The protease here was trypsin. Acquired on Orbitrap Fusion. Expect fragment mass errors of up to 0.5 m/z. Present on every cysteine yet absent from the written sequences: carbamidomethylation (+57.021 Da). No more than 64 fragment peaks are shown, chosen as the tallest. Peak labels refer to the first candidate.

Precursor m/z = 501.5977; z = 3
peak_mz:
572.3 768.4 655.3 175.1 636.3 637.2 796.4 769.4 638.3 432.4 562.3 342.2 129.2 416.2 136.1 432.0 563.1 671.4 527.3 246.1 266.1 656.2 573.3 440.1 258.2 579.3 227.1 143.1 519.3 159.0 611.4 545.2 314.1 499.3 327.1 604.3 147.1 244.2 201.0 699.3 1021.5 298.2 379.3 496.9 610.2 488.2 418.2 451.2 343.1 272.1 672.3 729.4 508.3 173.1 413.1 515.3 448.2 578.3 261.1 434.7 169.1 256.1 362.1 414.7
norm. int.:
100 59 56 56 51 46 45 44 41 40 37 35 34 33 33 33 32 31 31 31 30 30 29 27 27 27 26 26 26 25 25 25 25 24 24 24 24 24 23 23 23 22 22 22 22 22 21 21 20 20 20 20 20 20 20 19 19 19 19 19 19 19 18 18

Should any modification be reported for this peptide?
Yes - oxidation on M9.

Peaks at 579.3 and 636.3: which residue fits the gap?
Between the peaks lies a gap of 57.0, matching glycine (G), for which the residue mass is 57.0.

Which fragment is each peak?
175.1 [y1 +R]; 246.1 [y2 +A]; 173.1 [y3++ +V]; 432.4 [y4 +S]; 579.3 [y5 +M(ox)]; 636.3 [y6 +G]; 266.1 [b2 +QH]; 379.3 [b3 +L]; 655.3 [b5 +FE]; 768.4 [b6 +I]; 434.7 [b7++ +V]; 508.3 [b4-H2O]; 527.3 [b9-H2O++]; 656.2 [b5 iso1]

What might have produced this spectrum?
1) QHLFEIVGM(ox)SVAR: 99%

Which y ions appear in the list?
y1, y2, y3, y4, y5 and y6.

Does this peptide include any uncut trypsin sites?
No missed sites.

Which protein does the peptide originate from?
DUF1838 domain-containing protein (Tery_1992, Q113T1), residues 44 to 56.

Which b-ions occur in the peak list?
b2, b3, b5, b6 and b7.